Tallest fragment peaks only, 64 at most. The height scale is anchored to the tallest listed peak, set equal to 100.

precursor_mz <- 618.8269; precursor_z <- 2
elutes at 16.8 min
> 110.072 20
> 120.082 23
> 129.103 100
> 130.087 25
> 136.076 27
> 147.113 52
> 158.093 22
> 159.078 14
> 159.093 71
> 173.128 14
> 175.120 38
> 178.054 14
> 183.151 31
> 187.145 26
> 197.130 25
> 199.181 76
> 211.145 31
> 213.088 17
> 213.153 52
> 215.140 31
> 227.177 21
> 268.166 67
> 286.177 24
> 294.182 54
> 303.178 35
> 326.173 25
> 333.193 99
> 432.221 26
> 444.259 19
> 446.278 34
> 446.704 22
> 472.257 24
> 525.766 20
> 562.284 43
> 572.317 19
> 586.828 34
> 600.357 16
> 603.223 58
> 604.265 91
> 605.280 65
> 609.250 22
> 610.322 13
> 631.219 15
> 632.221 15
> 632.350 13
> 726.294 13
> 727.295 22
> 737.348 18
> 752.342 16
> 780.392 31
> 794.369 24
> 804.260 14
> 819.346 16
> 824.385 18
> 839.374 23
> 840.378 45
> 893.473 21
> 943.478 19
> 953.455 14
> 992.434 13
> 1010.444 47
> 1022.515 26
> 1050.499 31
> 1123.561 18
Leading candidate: ITELKENDFK [70%]; ITEIKENDFK [30%]
The sequence fits with Ile and with Leu.
Measured neutral mass: 1235.639 Da
Explained peaks for the first candidate:
129.103: y1-H2O+
294.182: y2+
147.113: y1+
562.284: y9++
780.392: y6+
215.140: b2+
1022.515: y8+
187.145: a2+
326.173: b3-H2O+
130.087: y1-NH3+
197.130: b2-H2O+
120.082: imm F
893.473: y7+
943.478: b8+
1123.561: y9+
610.322: parent-NH3++

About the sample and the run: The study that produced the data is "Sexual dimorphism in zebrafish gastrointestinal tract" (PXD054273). The material is from Danio rerio. Sample conditions: material: gastrointestinal tract. Digestion of the proteins employed trypsin. Instrument: Q Exactive HF (fragmentation by HCD).